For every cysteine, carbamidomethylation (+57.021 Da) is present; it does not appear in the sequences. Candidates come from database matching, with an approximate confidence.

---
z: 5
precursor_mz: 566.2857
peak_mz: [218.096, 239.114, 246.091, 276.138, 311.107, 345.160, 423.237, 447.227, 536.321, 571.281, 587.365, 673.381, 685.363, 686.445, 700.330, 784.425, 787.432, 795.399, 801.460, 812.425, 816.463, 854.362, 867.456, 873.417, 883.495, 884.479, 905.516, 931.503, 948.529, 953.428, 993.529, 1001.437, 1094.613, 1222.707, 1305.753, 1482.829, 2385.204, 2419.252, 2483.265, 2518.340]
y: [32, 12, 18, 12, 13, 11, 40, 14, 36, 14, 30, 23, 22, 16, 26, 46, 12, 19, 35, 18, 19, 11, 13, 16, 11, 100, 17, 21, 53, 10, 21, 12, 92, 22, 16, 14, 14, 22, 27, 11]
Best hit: NMVVDTHTANDFIM[Oxidation]KPLPNHLFTR
Confidence: 99%
Next best: none close
Modifications: oxidation on M14
Chemical formula: C125H195N35O36S2
Calculated mass: 2826.3945 Da
Precursor mass error: -0.9 ppm
Intensity explained: 54%
Cleavages seen: 10 of 23
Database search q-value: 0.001
Precursor neutral mass: 2826.392 Da
Residues the ladder does not order: N1-M2, D5-F12, I13-M14, P16-L17, P18-N19, F22-R24
Peak identities: y3 423.237 | y4 536.321 | y5 673.381 | y7 884.479 | y9 1094.613 | y10 1222.707 | y12 1482.829 | y20³⁺ 795.399 | y21 2483.265 | b2 246.091 | b3 345.160 | y7-NH3 867.456 | y11-CH4SO 1305.753 | y21-CH4SO 2419.252 | y22-CH4SO 2518.340 | a2 218.096 | int TH 239.114 | int M[Oxidation]K 276.138

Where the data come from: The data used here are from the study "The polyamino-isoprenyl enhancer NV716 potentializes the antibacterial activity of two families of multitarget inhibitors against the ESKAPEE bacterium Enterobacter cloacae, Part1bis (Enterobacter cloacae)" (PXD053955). The sample was taken from Enterobacter cloacae. The protease used was trypsin. The mass spectrometer was Q Exactive Plus. Fragment peaks have been charge-reduced to 1+ wherever their charge could be determined.